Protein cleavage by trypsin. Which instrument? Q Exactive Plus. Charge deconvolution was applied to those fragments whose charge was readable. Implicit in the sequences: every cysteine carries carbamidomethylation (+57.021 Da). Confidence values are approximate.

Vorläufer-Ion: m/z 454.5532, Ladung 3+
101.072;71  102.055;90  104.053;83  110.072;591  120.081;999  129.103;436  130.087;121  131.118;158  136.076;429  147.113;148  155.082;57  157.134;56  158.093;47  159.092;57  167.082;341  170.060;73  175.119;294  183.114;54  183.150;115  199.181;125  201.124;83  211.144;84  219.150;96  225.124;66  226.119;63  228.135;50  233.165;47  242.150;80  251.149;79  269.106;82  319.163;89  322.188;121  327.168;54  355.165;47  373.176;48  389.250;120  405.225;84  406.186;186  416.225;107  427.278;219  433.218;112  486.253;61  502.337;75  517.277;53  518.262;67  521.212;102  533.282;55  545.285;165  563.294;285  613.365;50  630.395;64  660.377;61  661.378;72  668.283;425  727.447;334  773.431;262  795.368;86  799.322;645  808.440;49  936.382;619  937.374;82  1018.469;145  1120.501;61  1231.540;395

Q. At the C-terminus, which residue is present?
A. Arginine (R).

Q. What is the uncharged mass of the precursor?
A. Using (m/z − 1.00728) × 3, the mass is 1360.638 Da.

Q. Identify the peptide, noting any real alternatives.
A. LQALHMFDCAR [confident, 99%]

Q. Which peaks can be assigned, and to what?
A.
175.12,y1
406.19,y3
521.21,y4
668.28,y5
799.32,y6
936.38,y7
1120.50,y9
242.15,b2
158.09,y1-NH3
1231.54,y10-NH3
225.12,b2-NH3
251.15,internal-LH
269.11,internal-HM
322.19,internal-ALH
101.07,imm(Q)
104.05,imm(M)
110.07,imm(H)
120.08,imm(F)

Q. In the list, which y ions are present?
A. y1, y3, y4, y5, y6, y7 and y9.